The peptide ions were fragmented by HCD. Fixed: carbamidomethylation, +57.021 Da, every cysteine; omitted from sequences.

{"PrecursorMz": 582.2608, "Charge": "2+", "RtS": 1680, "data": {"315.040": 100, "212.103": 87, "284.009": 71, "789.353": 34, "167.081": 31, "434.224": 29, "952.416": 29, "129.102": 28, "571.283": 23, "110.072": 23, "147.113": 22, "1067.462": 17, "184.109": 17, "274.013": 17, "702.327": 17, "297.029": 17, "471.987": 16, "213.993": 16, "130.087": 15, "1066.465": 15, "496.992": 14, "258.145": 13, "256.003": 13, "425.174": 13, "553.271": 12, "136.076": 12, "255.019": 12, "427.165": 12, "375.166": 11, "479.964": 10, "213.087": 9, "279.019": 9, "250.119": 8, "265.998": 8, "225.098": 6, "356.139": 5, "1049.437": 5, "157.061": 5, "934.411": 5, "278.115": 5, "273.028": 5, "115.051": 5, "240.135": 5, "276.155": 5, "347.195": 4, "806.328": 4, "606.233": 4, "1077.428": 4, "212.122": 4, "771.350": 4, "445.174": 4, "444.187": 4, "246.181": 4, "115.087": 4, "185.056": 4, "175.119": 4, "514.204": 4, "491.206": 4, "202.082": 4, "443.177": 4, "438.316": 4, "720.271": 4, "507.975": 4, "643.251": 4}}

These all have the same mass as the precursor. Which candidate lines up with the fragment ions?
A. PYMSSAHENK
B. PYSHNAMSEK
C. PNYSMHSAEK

The answer is C, PNYSMHSAEK. The counts of b and y ions that match are 2 for A, 3 for B and 11 for C.

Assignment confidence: confident, 99%
Interpreted peaks:
- 212.103: b_2
- 789.353: y_7
- 434.224: y_4
- 952.416: y_8
- 129.102: y_1-H2O
- 571.283: y_5
- 110.072: immonium H
- 147.113: y_1
- 1067.462: y_9 isotope
- 184.109: a_2
- 702.327: y_6
- 130.087: y_1-NH3
- 1066.465: y_9
- 258.145: y_2-H2O
- 553.271: y_5-H2O
- 136.076: immonium Y
- 375.166: b_3
- 250.119: int NY-CO
- 225.098: int HS
- 356.139: int SMH
- 1049.437: y_9-NH3
- 934.411: y_8-H2O
- 278.115: int NY
- 276.155: y_2
- 347.195: y_3
- 771.350: y_7-H2O
- 445.174: b_4-NH3
- 444.187: b_4-H2O